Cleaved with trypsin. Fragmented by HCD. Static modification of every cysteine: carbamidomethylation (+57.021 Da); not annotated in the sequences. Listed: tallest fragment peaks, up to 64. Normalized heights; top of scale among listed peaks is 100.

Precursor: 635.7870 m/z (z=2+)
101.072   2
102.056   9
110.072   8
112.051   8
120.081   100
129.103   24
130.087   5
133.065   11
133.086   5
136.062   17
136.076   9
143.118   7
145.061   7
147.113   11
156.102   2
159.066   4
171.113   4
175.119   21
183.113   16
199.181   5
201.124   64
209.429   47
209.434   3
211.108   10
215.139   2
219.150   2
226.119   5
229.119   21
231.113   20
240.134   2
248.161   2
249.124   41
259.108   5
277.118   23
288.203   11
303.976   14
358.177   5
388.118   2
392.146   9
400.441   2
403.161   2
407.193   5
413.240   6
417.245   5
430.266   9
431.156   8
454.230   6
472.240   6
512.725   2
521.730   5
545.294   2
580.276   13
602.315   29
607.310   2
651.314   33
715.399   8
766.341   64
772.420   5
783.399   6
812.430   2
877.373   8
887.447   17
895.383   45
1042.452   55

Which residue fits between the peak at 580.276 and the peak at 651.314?
The peaks are 71.038 apart, matching alanine (A) with residue mass 71.037.

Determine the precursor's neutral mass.
Neutral mass = 2 × (m/z − 1.00728) = 1269.559 Da.

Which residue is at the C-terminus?
Arginine, i.e. R.

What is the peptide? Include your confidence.
EVFEDAM[Dioxidation]EIR (0.90)

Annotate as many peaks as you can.
m/z 102.06: a1
m/z 120.08: imm. F
m/z 175.12: y1
m/z 201.12: a2
m/z 211.11: b2-H2O
m/z 229.12: b2
m/z 249.12: internal FE-CO
m/z 259.11: internal FE-H2O
m/z 277.12: internal FE
m/z 288.20: y2
m/z 358.18: b3-H2O
m/z 392.15: internal FED
m/z 417.25: y3
m/z 512.73: y8-H2O++
m/z 521.73: y8++
m/z 580.28: y4
m/z 651.31: y5
m/z 766.34: y6
m/z 877.37: y7-H2O
m/z 895.38: y7
m/z 1042.45: y8

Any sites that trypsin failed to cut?
No site was missed.